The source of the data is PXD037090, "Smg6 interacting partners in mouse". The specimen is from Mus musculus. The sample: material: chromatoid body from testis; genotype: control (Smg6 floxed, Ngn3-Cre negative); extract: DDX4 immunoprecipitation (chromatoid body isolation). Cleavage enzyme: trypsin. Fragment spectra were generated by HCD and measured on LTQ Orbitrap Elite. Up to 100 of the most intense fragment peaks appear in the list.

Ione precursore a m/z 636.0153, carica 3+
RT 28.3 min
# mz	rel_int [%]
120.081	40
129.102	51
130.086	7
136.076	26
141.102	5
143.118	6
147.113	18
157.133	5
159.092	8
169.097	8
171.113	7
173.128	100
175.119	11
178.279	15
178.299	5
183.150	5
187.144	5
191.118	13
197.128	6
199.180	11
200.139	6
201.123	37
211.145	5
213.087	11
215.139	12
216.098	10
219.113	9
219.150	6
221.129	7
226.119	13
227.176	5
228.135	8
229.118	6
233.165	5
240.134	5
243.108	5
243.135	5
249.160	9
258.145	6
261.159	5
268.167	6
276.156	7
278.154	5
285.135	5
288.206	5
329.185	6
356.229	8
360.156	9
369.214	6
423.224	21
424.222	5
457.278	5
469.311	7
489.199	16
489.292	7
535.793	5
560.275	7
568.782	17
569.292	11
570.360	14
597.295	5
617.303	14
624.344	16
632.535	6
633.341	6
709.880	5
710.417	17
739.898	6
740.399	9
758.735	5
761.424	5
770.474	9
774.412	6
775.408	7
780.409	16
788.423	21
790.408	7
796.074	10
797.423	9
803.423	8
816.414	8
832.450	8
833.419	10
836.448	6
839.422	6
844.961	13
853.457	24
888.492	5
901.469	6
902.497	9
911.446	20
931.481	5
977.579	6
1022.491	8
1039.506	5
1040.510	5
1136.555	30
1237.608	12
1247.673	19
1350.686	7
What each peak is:
- immonium F, 120.081
- y1-H2O, 129.102
- y1-NH3, 130.086
- y1, 147.113
- a2, 173.128
- b2, 201.123
- y2, 278.154
- int LNK, 356.229
- int NKLT, 457.278
- int ILNK, 469.311
- b9-H2O++, 489.292
- y9-NH3++, 560.275
- y9++, 568.782
- y5, 633.341
- y12++, 739.898
- y12++ isotope, 740.399
- b7, 770.474
- y6, 780.409
- y14++, 853.457
- y7, 911.446
- b9-H2O, 977.579
- y8-NH3, 1022.491
- y8, 1039.506
- y8 isotope, 1040.510
- y9, 1136.555
- y10, 1237.608
- y11, 1350.686
Assignment: SILNKLTPQMFNQLMK
Estimated confidence: high
Other possibilities: none found
PTMs: none; Precursor error: +1.3 ppm; Share of listed intensity explained: 43%; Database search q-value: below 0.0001; Residues the ladder does not order: S1-I2, L3-N4, N12-L14